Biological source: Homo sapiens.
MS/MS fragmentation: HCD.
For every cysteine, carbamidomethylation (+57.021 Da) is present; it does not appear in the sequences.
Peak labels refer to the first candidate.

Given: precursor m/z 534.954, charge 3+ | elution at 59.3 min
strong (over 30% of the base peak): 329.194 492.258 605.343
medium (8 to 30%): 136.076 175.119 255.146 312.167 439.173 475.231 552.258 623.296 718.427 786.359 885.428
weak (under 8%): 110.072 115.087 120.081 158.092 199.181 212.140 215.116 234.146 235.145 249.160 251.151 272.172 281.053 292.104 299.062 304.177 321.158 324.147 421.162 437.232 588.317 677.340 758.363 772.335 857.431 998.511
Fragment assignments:
110.072  immonium H
136.076  immonium Y
158.092  y1-NH3
175.119  y1
251.151  int. HI
255.146  y2-NH3
272.172  y2
312.167  y3-NH3
324.147  int. WH
329.194  y3
421.162  b3-H2O
437.232  int. WHI
439.173  b3
475.231  y4-NH3
492.258  y4
552.258  b4
588.317  y5-NH3
605.343  y5
623.296  b5
718.427  y6
758.363  a6
786.359  b6
857.431  a7
885.428  b7
998.511  b8
Proposed sequence: DWHIAYVLLYGPR, 0.99
Molecular formula: C78H111N19O18; Share of listed intensity explained: 90%; Taxon: Homo sapiens; Observed mass: 1601.840 Da